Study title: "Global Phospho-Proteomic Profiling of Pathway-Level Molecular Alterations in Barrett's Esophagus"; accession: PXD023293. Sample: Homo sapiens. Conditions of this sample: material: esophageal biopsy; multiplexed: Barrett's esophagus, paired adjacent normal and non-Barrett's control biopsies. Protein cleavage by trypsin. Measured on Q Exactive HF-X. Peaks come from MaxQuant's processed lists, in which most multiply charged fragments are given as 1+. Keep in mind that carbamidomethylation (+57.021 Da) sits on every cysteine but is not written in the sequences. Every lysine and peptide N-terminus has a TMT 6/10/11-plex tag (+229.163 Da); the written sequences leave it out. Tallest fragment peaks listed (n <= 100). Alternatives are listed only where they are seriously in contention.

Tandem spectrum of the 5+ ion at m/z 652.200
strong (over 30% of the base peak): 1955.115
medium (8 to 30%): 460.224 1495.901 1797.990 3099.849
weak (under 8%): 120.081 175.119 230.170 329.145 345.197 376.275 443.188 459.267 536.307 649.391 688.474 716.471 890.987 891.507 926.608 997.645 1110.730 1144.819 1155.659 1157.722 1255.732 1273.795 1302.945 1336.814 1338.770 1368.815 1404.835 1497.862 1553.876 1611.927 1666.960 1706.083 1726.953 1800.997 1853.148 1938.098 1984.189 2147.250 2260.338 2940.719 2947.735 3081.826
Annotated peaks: 376.275 y1 +K, 1302.945 y5, 1706.083 y9, 1853.148 y10 +F, 1984.189 y11 +M, 2147.250 y12 +Y, 2260.338 y13 +L, 716.471 b2 +EK, 926.608 b4 +PL, 997.645 b5 +A, 1110.730 b6 +L, 1273.795 b7 +Y, 1404.835 b8 +M, 688.474 a2, 120.081 imm. F, 230.170 intact tag
Putative peptide: EKPLALYMFSSNDKVIKK (fairly confident, 90%)
Modifications: only the fixed ones; Chemical formula: C137[13C]20H259N28[15N]5O37S; Calculated monoisotopic mass: 3255.9643 Da; Intensity explained: 15%; Bond coverage: 9 of 17; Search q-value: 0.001; Source protein: Aldehyde dehydrogenase, dimeric NADP-preferring (ALDH3A1, P30838); Location: 359-376; Measured neutral mass: 3255.964 Da